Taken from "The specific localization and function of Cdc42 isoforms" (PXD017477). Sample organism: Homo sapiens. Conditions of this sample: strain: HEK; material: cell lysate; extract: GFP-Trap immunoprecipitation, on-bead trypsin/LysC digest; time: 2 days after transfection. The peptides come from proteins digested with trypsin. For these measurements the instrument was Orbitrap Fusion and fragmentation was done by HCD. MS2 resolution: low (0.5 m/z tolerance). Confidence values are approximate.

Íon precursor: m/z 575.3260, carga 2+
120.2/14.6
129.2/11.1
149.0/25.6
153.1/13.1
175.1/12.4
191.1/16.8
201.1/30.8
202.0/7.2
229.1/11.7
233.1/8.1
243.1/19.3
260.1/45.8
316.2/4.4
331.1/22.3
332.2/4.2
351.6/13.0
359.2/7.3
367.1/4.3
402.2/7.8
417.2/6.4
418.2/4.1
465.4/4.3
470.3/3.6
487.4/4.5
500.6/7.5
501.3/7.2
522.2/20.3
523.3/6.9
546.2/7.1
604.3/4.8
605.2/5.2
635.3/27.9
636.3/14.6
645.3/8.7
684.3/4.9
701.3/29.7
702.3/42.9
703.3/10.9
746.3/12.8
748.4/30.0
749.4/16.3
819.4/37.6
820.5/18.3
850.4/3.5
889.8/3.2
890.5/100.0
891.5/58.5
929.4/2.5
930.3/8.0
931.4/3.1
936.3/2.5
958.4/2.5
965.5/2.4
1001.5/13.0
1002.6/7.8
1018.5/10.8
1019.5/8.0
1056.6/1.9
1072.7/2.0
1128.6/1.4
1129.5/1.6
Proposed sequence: MQAALLYALR
Certainty: 99%
Mods: none; Matched intensity: 57%; Backbone bonds with an ion: 8 of 9; Protein's organism: Homo sapiens; Residues whose order the peaks leave open: A8-L9
Ion assignments:
175.1	y1
359.2	y3
522.2	y4
635.3	y5
748.4	y6
819.4	y7
890.5	y8
1018.5	y9
260.1	b2
331.1	b3
402.2	b4
1001.5	y9-NH3
243.1	b2-NH3
958.4	b9-NH3
523.3	y4 iso1
636.3	y5 iso1
749.4	y6 iso1
820.5	y7 iso1
891.5	y8 iso1
1002.6	y9-NH3 iso1
1019.5	y9 iso1